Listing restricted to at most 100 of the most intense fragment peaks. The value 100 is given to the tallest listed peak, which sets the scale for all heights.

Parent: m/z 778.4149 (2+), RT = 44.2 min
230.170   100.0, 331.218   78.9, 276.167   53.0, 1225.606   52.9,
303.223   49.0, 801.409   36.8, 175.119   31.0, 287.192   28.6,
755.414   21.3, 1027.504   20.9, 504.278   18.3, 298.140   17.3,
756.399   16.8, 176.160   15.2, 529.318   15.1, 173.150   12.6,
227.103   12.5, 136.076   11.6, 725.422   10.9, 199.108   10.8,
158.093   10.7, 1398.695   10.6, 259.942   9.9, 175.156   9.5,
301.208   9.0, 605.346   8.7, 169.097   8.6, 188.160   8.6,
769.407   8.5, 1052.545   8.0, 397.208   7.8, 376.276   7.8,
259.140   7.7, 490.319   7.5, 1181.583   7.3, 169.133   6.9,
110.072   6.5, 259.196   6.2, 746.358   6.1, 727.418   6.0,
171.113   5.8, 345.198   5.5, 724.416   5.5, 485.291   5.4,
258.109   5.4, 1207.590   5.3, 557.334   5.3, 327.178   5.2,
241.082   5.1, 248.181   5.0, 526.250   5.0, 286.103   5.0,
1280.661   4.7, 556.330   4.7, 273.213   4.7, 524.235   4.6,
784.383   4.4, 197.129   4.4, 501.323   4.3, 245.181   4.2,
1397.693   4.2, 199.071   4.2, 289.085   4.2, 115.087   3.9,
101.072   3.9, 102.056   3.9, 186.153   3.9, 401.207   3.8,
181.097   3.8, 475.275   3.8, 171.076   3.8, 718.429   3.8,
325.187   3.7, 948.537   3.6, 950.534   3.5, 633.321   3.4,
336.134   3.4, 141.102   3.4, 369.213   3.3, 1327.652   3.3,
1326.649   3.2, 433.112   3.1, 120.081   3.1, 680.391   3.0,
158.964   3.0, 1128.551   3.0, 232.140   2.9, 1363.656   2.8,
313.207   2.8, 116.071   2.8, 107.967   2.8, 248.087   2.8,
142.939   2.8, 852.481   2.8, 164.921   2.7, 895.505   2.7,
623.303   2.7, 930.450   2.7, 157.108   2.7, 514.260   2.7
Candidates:
* (tmt)-TPTPEPAEVETR [0.90]
Modified residues: a TMT 6/10/11-plex tag on the N-terminus; Formula: C64[13C]4H111N16[15N]O24; Monoisotopic mass: 1554.8092 Da; Mass error: +3.9 ppm; Intensity explained: 64%; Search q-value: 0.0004; Protein: Nuclear receptor-binding protein (Nrbp1, Q99J45); Residues whose order the peaks leave open: P6-A7, V9-E10
Matched peaks:
- 102.056: imm E
- 141.102: PA-CO internal
- 157.108: y1-H2O
- 158.093: y1-NH3
- 169.097: PA internal
- 171.113: PT-CO internal
- 175.119: y1
- 181.097: PT-H2O internal
- 199.108: PT internal
- 227.103: PE internal
- 230.170: cleaved tag
- 259.140: y2-NH3
- 276.167: y2
- 298.140: EPA internal
- 303.223: a1
- 331.218: b1
- 397.208: PAEV internal
- 401.207: y7^2+
- 501.323: a3
- 504.278: y4
- 514.260: y9^2+
- 524.235: PEPAE internal
- 526.250: PAEVE internal
- 529.318: b3
- 623.303: PEPAEV internal
- 633.321: y5
- 727.418: a5
- 755.414: b5
- 769.407: precursor-H2O^2+
- 784.383: y7-NH3
- 801.409: y7
- 930.450: y8
- 1027.504: y9
- 1052.545: b8
- 1128.551: y10
- 1207.590: y11-H2O
- 1225.606: y11
- 1280.661: b10

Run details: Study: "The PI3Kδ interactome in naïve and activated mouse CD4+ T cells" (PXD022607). The sample was prepared from Mus musculus. Experimental condition: material: CD4+ T cell blasts; extract: streptavidin affinity purification; mixed: p110δ-AviTag vs control pull-down, unstimulated vs TCR-stimulated. Digested with trypsin. The instrument was Q Exactive Plus, and the fragmentation method was HCD.